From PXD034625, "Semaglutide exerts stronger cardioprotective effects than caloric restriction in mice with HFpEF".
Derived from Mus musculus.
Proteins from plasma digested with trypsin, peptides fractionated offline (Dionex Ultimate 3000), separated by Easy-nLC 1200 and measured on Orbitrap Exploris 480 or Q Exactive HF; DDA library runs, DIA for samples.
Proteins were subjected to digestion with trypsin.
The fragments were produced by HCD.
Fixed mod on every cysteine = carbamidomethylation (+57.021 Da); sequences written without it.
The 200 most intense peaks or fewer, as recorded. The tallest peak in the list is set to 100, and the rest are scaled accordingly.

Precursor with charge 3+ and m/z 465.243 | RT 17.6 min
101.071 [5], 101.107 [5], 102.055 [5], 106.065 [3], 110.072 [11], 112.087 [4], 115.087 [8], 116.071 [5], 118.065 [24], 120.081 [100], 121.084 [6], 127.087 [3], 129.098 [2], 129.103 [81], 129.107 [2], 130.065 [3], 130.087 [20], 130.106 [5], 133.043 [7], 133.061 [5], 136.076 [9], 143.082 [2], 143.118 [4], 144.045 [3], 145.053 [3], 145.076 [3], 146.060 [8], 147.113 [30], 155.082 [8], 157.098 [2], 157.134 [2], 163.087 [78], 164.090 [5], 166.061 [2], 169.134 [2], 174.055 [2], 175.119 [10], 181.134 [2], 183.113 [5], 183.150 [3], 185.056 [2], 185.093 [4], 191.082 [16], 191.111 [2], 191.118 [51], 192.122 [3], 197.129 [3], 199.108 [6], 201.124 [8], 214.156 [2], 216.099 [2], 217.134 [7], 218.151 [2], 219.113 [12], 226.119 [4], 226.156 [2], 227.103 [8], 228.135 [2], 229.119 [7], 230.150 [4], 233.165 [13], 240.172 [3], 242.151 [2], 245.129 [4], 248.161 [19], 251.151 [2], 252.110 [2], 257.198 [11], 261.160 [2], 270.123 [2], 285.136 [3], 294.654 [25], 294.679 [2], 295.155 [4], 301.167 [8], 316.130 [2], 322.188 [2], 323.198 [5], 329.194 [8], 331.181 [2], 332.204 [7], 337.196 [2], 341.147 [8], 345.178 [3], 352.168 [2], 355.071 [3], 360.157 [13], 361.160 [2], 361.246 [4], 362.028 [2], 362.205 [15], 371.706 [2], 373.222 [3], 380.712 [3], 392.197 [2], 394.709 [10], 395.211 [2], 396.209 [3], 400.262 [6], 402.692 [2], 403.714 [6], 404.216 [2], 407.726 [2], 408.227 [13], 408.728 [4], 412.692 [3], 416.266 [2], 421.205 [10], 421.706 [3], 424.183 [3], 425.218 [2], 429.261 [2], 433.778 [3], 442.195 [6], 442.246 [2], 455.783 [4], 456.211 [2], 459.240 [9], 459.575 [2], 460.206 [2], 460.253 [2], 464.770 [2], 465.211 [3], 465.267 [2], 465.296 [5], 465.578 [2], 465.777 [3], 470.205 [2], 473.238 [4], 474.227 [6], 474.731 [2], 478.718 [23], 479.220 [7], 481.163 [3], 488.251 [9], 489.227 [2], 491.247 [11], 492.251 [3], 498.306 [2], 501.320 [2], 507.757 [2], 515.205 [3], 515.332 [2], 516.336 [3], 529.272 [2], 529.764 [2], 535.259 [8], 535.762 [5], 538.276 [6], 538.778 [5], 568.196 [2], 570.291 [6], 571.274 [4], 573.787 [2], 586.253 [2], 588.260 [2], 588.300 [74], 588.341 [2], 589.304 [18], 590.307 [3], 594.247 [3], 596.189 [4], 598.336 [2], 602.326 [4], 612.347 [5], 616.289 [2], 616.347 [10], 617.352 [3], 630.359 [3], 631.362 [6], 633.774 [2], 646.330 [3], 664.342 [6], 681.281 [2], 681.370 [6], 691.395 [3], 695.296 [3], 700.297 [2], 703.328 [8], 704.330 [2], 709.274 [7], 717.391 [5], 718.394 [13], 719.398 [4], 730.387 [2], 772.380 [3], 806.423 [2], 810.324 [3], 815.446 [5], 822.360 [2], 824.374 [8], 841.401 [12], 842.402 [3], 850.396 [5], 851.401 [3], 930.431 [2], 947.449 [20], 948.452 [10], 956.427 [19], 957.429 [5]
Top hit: W(kyn)KKPFDPENTK - 90%
Chemical formula: C64H96N16O19
Matched intensity: 54%
Bonds covered: 10 of 10
Protein's organism: Mus musculus
Residues the ladder does not order: none
Explained peaks: imm. F = 120.081, y1-H2O = 129.103, a1 = 163.087, y5 = 588.300, y1 = 147.113, y5++ = 294.654, y8 = 947.449, y1-NH3 = 130.087, y2 = 248.161, y5 13C = 589.304, y3 = 362.205, internal PFD = 360.157, internal KK = 257.198, y4 = 491.247, b6-H2O++ = 394.709, y8 13C = 948.452, precursor-H2O+++ = 459.240, internal KPFD = 488.251, internal PEN = 341.147, y6 = 703.328, internal PE = 227.103, b2-H2O = 301.167, internal PF-CO = 217.134, b6++ = 403.714, y8++ = 474.227, y5-H2O = 570.291, internal PENT = 442.195, imm. F 13C = 121.084, internal PE-CO = 199.108, y9++ = 538.276, imm. E = 102.055, y2-NH3++ = 116.071, y7 = 850.396, a1 13C = 164.090, imm. K = 101.107, y9++ 13C = 538.778, y2-H2O = 230.150, y5++ 13C = 295.155, y10++ = 602.326, y5-NH3 = 571.274, internal PF = 245.129, y4-H2O = 473.238, y3-NH3 = 345.178, y4 13C = 492.251, internal KPF = 373.222, b5 = 691.395, y7 13C = 851.401, y5 13C2 = 590.307, internal KKPF = 501.320, internal NT = 216.099, y8++ 13C = 474.731, b6 = 806.423, y6 13C = 704.330, b8-H2O++ = 507.757, internal PFDPEN = 700.297, internal PFD 13C = 361.160, b9++ = 573.787, b6++ 13C = 404.216, y9-H2O++ = 529.272, precursor-H2O+++ 13C = 459.575, y9-NH3++ = 529.764, b6-H2O++ 13C = 395.211, y8-NH3 = 930.431, y6++ = 352.168, internal KP = 226.156, b3-H2O = 429.261, internal PFDPE = 586.253, b5-H2O++ = 337.196